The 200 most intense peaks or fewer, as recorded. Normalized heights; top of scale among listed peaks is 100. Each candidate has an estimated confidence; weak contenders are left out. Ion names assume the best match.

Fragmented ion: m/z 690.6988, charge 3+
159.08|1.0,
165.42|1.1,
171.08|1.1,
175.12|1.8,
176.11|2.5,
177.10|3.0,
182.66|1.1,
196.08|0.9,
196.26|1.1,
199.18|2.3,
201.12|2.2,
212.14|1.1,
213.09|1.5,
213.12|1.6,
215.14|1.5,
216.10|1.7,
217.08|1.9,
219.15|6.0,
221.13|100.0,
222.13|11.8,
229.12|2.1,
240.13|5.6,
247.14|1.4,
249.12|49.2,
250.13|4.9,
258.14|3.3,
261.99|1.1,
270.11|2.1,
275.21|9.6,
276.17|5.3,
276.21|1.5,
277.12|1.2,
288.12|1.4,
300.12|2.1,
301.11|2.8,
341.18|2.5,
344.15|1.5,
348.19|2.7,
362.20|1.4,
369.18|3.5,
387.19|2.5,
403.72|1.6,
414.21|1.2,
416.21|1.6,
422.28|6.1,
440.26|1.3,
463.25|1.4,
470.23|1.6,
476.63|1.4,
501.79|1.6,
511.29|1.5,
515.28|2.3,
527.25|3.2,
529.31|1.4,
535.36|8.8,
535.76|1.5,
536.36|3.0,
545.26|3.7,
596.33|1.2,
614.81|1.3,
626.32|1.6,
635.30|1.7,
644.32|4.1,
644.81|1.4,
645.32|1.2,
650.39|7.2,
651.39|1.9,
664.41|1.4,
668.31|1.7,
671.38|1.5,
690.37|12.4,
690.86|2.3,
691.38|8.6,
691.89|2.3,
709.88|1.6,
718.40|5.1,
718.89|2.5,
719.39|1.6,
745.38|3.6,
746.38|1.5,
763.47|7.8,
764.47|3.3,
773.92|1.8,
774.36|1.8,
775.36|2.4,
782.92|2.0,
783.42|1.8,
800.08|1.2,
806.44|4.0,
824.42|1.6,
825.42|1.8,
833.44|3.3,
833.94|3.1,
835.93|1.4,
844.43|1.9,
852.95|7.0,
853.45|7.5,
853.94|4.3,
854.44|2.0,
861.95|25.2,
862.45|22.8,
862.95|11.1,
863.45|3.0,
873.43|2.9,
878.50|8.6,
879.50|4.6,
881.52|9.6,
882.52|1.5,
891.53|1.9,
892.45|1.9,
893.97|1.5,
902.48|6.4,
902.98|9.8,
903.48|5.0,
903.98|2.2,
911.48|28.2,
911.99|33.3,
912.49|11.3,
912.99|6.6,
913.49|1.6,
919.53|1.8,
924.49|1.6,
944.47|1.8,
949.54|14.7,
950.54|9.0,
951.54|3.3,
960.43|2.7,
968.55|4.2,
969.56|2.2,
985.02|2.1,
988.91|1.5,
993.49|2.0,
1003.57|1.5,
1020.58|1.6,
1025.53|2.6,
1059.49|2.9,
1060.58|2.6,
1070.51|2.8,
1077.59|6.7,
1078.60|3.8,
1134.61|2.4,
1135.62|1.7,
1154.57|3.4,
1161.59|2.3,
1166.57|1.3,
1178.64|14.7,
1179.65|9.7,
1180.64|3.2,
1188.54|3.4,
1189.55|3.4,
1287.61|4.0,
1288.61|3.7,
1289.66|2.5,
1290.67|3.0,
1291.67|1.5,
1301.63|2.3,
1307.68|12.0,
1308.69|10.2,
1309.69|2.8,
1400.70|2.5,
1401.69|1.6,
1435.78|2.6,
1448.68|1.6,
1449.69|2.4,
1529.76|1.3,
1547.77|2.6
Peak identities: 221.13 = a2 | 249.12 = b2 | 911.99 = y16^2 iso1 | 911.48 = y16^2 | 861.95 = y15^2 | 862.45 = y15^2 iso1 | 949.54 = y8 | 1178.64 = y10 | 1307.68 = y11 | 222.13 = a2 iso1 | 912.49 = y16^2 iso2 | 862.95 = y15^2 iso2 | 1308.69 = y11 iso1 | 902.98 = y16-H2O^2 iso1 | 1179.65 = y10 iso1 | 275.21 = y2 | 950.54 = y8 iso1 | 535.36 = y4 | 878.50 = y7 | 763.47 = y6 | 650.39 = y5 | 852.95 = y15-H2O^2 | 1077.59 = y9 | 912.99 = y16^2 iso3 | 902.48 = y16-H2O^2 | 422.28 = y3 | 219.15 = internal FV-CO | 240.13 = internal EK-H2O | 276.17 = internal FK | 718.40 = y12^2 | 903.48 = y16-H2O^2 iso2 | 250.13 = b2 iso1 | 879.50 = y7 iso1 | 1078.60 = y9 iso1 | 369.18 = internal EKE-H2O | 258.14 = internal EK | 764.47 = y6 iso1 | 833.44 = y14^2 | 951.54 = y8 iso2 | 1180.64 = y10 iso2 | 833.94 = y14^2 iso1 | 863.45 = y15^2 iso3 | 1290.67 = y11-H2O iso1 | 536.36 = y4 iso1 | 1309.69 = y11 iso2 | 348.19 = b3 | 1435.78 = y12 | 1289.66 = y11-H2O | 387.19 = internal EKE | 718.89 = y12^2 iso1 | 201.12 = internal DL-CO | 903.98 = y16-H2O^2 iso3 | 229.12 = internal DL | 985.02 = y17^2 | 270.11 = internal GTE-H2O | 782.92 = y13^2 | 993.49 = b9 | 892.45 = b8 | 651.39 = y5 iso1 | 783.42 = y13^2 iso1 | 635.30 = b6 | 709.88 = y12-NH3^2 | 416.21 = internal GTEK | 719.39 = y12^2 iso2 | 344.15 = internal DLD | 1291.67 = y11-H2O iso2 | 276.21 = y2 iso1 | 247.14 = internal FV | 288.12 = internal GTE | 159.08 = internal GT
Putative peptide: TFVGTEKETQADLDLFKK (confidence 0.99)
Calculated mass: 2069.0681 Da
Precursor mass error: +3.1 ppm
Matched intensity: 72%
Backbone bonds with an ion: 16 of 17
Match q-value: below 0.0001
Protein match: Peptidase E (Fjoh_1772, A5FJ09)
Neutral mass: 2069.075 Da
Stretches of unproven order: none
Likely also present: GQDLSPIAASPVAR/2 at m/z 691.37, with 175.12 = y1 | 301.11 = b3 | 529.31 = y5 | 671.38 = y7 | 853.45 = b9 | 881.52 = y9 | 968.55 = y10

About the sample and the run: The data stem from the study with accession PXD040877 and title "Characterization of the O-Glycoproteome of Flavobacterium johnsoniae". The sample comes from Flavobacterium johnsoniae UW101. Sample details: strain: UW101; extract: SDS-PAGE gel bands, trypsin digest. The protein sample was treated with trypsin for digestion. Source instrument: Orbitrap Fusion Lumos.